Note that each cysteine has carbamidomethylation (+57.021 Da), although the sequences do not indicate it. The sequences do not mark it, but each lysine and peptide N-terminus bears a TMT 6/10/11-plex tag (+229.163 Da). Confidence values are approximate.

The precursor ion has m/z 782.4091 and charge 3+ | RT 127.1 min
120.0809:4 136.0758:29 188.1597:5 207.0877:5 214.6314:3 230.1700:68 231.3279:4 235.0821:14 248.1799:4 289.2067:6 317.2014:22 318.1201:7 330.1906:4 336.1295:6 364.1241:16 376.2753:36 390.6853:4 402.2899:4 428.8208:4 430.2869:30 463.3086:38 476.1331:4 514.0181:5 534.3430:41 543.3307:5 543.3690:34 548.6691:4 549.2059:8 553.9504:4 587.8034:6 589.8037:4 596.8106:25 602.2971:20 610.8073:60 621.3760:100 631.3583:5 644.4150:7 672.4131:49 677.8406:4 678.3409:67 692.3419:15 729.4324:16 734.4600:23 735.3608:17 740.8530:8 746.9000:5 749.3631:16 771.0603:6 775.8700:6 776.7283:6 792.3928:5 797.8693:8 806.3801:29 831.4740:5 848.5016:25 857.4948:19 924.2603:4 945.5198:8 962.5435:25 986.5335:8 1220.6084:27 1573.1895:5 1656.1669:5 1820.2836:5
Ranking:
1) SLLEGQED(-h2o)HYNNLSASK (0.85)
2) anything else (0.15)
Modifications: dehydration on D8; Calculated monoisotopic mass: 2344.2065 Da; Bonds covered: 15 of 16; Organism: Homo sapiens; Precursor neutral mass: 2344.205 Da
Peak labels: y(1) 376.2753, y(2) 463.3086, y(3) 534.3430, y(4) 621.3760, y(5) 734.4600, y(6) 848.5016, y(7) 962.5435, b(1) 317.2014, b(2) 430.2869, b(3) 543.3690, b(4) 672.4131, b(5) 729.4324, b(6) 857.4948, b(7) 986.5335, b(9) 1220.6084, b(9)++ 610.8073, b(10)++ 692.3419, b(11)++ 749.3631, b(12)++ 806.3801, y(6)-NH3 831.4740, y(7)-NH3 945.5198, b(9)-NH3++ 602.2971, b(11)-NH3++ 740.8530, b(12)-NH3++ 797.8693, a(1) 289.2067, a(2) 402.2899, a(4) 644.4150, p-NH3+++ 776.7283, internal D(-h2o)H-CO 207.0877, internal D(-h2o)H 235.0821, internal ED(-h2o)H 364.1241, Y immonium 136.0758, whole tag 230.1700

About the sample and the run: organism=Homo sapiens. Conditions of this sample: material: lung tissue; clinical group: never-smoker lung adenocarcinoma without EGFR or ALK alteration; extract: tryptic peptides, high-pH reversed-phase fraction, global proteome; fraction: 11. Proteins were cut into peptides with trypsin. Acquired on Q Exactive with HCD.